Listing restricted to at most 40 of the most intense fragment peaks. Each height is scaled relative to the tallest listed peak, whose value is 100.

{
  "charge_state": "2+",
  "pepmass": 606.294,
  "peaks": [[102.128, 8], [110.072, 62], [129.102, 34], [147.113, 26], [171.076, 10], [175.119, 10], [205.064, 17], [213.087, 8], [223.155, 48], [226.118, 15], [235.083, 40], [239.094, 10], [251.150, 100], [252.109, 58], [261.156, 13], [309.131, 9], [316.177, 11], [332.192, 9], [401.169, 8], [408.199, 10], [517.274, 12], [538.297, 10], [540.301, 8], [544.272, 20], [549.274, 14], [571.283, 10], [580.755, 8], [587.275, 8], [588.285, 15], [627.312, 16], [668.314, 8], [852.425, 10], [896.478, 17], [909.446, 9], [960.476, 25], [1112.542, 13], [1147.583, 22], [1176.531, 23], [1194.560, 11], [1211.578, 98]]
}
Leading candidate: NHGVIM(ox)PDANK (confidence 99%)
Mods: oxidation on M6
Formula: C50H82N16O17S
Monoisotopic mass: 1210.5765 Da
Matched intensity: 55%
Backbone bonds with an ion: 8 of 10
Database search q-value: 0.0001
Protein's organism: Danio rerio
Peak annotations:
- 110.072: imm(H)
- 129.102: y(1)-18
- 147.113: y(1)
- 235.083: b(2)-17
- 252.109: b(2)
- 261.156: y(2)
- 309.131: b(3)
- 332.192: y(3)
- 408.199: b(4)
- 517.274: y(10)-64(2+)
- 544.272: y(5)
- 549.274: y(10)(2+)
- 627.312: y(6)-64
- 668.314: b(6)
- 896.478: y(9)-64
- 960.476: y(9)
- 1211.578: precursor

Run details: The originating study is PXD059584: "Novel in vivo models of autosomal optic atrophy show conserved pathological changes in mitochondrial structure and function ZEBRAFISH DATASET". The sample was sourced from Danio rerio. The sample: material: larval heads. Proteolysis was carried out with trypsin. The peptides were measured on Q Exactive. Multiply charged fragments may be listed at their singly charged m/z, since the data were charge-deconvoluted.